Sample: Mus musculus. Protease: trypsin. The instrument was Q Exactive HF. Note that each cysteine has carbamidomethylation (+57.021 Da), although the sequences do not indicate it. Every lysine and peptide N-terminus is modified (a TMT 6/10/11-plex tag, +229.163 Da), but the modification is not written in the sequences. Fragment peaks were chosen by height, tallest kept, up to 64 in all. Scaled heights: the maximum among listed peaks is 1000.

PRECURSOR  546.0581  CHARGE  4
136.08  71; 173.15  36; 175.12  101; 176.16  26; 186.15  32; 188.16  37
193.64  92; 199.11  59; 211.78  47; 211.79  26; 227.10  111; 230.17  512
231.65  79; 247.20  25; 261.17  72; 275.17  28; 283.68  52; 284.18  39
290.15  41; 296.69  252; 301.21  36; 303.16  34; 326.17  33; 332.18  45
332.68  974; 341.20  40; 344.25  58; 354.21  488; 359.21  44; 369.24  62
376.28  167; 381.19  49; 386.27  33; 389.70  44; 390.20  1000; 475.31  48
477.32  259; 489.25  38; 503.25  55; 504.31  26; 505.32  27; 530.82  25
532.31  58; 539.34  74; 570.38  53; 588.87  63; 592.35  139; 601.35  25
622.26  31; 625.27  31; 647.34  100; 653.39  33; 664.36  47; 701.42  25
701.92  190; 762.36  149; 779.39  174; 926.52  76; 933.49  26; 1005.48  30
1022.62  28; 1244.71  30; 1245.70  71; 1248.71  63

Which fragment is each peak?
immonium Y (136.08); b1++ (193.64); internal PE-CO (199.11); internal PE (227.10); cleaved tag (230.17); b2++ (275.17); internal PEV (326.17); b3++ (332.68); y1 (376.28); b4-H2O++ (381.19); b1 (386.27); b4++ (390.20); y4++ (475.31); y2 (477.32); b6++ (503.25); y5-NH3++ (530.82); b2-NH3 (532.31); y5++ (539.34); y6++ (588.87); y3 (592.35); internal QKD (601.35); b3-NH3 (647.34); y7++ (653.39); b3 (664.36); y8++ (701.92); b4-NH3 (762.36); b4 (779.39); internal PEVQKD (926.52); b6 (1005.48)

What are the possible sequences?
1) RYDDPEVQKDTK (secure, 99%)